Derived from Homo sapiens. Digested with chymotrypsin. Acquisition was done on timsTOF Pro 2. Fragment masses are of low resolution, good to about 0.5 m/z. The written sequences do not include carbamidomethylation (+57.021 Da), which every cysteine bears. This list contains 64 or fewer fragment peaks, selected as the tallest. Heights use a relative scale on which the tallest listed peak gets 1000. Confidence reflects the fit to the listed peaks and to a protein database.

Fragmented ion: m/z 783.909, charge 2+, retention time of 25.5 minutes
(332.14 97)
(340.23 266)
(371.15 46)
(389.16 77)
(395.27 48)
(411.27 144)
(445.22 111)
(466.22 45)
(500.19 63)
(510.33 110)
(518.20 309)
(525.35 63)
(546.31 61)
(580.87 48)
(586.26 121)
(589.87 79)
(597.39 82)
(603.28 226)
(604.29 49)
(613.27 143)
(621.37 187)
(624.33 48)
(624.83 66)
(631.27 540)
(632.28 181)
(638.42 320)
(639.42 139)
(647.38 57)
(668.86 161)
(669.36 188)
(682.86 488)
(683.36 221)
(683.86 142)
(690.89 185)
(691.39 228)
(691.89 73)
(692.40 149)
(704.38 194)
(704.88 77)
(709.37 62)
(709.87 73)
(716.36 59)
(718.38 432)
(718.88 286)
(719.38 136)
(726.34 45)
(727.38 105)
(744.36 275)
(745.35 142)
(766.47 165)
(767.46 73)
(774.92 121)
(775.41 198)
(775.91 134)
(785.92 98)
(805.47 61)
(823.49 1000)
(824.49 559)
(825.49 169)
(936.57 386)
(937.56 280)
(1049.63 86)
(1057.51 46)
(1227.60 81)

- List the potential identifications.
  1. GESDELIGQKVAHAL (99%)

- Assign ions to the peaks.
  - 340.23: y(3)
- 371.15: b(4)-H2O
- 389.16: b(4)
- 411.27: y(4)
- 500.19: b(5)-H2O
- 510.33: y(5)
- 518.20: b(5)
- 525.35: y(10)++
- 580.87: y(11)-H2O++
- 589.87: y(11)++
- 603.28: a(6)
- 613.27: b(6)-H2O
- 621.37: y(6)-NH3
- 631.27: b(6)
- 632.28: b(6) M+1
- 638.42: y(6)
- 639.42: y(6) M+1
- 647.38: y(12)++
- 682.86: b(13)++
- 690.89: y(13)++
- 716.36: a(7)
- 718.38: b(14)++
- 726.34: b(7)-H2O
- 744.36: b(7)
- 745.35: b(7) M+1
- 766.47: y(7)
- 767.46: y(7) M+1
- 774.92: precursor-H2O++
- 805.47: y(8)-H2O
- 823.49: y(8)
- 824.49: y(8) M+1
- 936.57: y(9)
- 937.56: y(9) M+1
- 1049.63: y(10)
- 1057.51: b(10)
- 1227.60: b(12)